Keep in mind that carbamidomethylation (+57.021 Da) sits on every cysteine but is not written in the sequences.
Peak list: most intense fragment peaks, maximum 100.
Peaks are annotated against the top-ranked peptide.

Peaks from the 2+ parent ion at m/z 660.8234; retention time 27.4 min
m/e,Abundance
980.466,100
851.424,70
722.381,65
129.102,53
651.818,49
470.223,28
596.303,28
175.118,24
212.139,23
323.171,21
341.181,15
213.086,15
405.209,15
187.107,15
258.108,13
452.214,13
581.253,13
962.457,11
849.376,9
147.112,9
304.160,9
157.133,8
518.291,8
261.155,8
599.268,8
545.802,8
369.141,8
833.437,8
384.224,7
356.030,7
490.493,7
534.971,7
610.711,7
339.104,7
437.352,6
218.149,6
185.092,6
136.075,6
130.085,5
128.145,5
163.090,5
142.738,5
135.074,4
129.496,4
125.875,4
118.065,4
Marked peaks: 175.118: y1 +R, 304.160: y2 +E, 405.209: y3 +T, 518.291: y4 +I, 722.381: y6 +GF, 851.424: y7 +E, 980.466: y8 +E, 213.086: b2 +(+26)-EG, 341.181: b3 +K, 470.223: b4 +E, 599.268: b5 +E, 962.457: y8-H2O, 323.171: b3-H2O, 452.214: b4-H2O, 581.253: b5-H2O, 185.092: a2, 651.818: precursor-H2O 2+
Candidates, best first:
1. (+26)-EGKEEGFITER | 0.75

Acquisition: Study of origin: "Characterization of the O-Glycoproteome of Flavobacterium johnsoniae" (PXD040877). Sampled organism(s): Flavobacterium johnsoniae UW101. The sample: strain: UW101; extract: SDS-PAGE gel bands, trypsin digest. Peptides were produced with trypsin as the protease. Note that the instrument was Orbitrap Fusion Lumos.